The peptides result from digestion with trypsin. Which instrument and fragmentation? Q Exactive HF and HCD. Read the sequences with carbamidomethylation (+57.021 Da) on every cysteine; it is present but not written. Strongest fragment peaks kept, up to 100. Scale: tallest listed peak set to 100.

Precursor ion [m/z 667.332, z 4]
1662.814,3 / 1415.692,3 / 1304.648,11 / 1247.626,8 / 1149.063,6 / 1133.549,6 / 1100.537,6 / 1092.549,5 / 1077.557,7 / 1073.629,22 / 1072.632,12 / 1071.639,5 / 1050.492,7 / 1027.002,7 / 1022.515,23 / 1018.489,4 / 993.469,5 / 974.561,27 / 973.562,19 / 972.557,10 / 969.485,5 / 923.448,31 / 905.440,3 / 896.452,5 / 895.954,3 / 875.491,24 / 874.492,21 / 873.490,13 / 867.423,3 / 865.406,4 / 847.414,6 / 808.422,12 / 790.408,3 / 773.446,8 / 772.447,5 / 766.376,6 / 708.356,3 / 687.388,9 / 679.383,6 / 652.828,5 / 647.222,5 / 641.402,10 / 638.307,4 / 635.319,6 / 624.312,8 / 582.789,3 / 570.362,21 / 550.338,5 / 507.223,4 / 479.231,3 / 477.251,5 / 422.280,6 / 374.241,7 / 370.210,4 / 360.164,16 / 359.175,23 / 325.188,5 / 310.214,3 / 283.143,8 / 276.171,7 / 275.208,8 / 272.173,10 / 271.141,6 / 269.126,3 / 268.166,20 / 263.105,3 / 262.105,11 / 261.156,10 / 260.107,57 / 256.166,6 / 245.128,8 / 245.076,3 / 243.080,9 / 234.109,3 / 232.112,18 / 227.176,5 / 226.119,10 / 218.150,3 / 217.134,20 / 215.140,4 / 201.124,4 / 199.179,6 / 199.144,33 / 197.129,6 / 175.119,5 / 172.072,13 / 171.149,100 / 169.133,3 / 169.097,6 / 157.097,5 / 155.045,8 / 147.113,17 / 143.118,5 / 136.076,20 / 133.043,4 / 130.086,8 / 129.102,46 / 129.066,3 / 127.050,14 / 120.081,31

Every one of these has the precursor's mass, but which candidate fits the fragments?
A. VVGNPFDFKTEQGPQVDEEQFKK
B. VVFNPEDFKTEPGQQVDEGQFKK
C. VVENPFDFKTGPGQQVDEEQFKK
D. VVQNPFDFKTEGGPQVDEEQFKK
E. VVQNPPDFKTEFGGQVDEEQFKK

Result: A, VVGNPFDFKTEQGPQVDEEQFKK. Count the b and y ions that match: 22 for A, 5 for B, 9 for C, 13 for D and 9 for E.

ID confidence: almost certain, 99%
Assigned peaks: immonium F at 120.081 | y1-H2O+ at 129.102 | y1-NH3+ at 130.086 | y1+ at 147.113 | a2+ at 171.149 | b2+ at 199.144 | b3+ at 256.166 | internal-GNP at 269.126 | internal-VGN at 271.141 | y2+ at 275.208 | internal-PQV at 325.188 | b4+ at 370.210 | y3+ at 422.280 | internal-PFDF at 507.223 | y4+ at 550.338 | y10++ at 624.312 | internal-PFDFK at 635.319 | y11++ at 652.828 | y5+ at 679.383 | y12-NH3++ at 708.356 | y19+++ at 766.376 | y6-H2O+ at 790.408 | y6+ at 808.422 | y15++ at 895.954 | y15++ isotope at 896.452 | y7-H2O+ at 905.440 | y7+ at 923.448 | y16++ at 969.485 | y17-NH3++ at 1018.489 | y8+ at 1022.515 | y17++ at 1027.002 | b19-NH3++ at 1050.492 | y18++ at 1100.537 | y9-NH3+ at 1133.549 | y19++ at 1149.063 | y10+ at 1247.626 | y11+ at 1304.648 | y12-NH3+ at 1415.692 | y14+ at 1662.814
Probable co-eluting peptide: VCVVTMAPVINK, charge 2, m/z 665.86; its peaks: b2+ at 260.107 | y2+ at 261.156 | b3+ at 359.175 | y3+ at 374.241 | y5+ at 570.362 | y6+ at 641.402 | y8+ at 873.490 | y9+ at 972.557